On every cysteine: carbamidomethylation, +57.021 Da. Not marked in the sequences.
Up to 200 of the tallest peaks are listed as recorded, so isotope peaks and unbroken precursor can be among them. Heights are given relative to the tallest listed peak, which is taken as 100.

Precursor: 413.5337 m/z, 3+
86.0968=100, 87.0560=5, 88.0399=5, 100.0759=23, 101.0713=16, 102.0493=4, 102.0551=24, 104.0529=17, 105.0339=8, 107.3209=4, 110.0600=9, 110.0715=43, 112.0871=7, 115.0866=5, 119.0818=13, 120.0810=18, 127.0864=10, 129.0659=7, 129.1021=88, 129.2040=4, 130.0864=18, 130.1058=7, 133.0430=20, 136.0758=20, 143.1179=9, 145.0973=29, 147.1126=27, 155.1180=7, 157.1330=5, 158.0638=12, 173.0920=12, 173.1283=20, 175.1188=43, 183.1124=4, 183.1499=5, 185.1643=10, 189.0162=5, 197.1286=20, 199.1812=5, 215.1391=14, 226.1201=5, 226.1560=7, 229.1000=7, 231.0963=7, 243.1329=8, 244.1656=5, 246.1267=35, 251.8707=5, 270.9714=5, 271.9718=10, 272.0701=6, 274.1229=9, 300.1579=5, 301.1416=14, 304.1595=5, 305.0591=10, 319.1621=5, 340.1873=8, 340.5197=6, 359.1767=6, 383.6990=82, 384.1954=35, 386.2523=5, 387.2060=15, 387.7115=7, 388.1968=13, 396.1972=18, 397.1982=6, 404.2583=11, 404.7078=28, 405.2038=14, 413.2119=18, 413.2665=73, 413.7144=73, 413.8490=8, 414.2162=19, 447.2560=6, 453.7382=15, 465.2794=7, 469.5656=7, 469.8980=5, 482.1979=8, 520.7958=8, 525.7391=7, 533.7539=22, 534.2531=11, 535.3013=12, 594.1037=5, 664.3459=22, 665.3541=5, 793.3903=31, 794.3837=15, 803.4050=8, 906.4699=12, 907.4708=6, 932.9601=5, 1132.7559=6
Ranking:
- ATCLEEMTKR	very high
Mods: only the fixed ones
Monoisotopic mass: 1237.5795 Da
Precursor error: -0.2 ppm
Share of listed intensity explained: 27%
Cleavages seen: 7 of 9
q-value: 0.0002
Protein's organism: Homo sapiens
Precursor neutral mass: 1237.579 Da
Order not fixed by the main ion series: A1-T2, T8-K9
Assigned peaks:
m/z 175.1188: y1
m/z 404.2583: y3
m/z 535.3013: y4
m/z 664.3459: y5
m/z 793.3903: y6
m/z 906.4699: y7
m/z 453.7382: y7^2+
m/z 533.7539: y8^2+
m/z 173.0920: b2
m/z 386.2523: y3-H2O
m/z 145.0973: a2
m/z 86.0968: imm. L/I
m/z 102.0551: imm. E
m/z 104.0529: imm. M
m/z 112.0871: imm. R-NH3
m/z 133.0430: imm. C(cam)
m/z 534.2531: y8^2+ isotope
m/z 665.3541: y5 isotope
m/z 907.4708: y7 isotope

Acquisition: The study's record names Homo sapiens and Mus musculus. For digestion, trypsin was used. The instrument in this experiment was Q Exactive.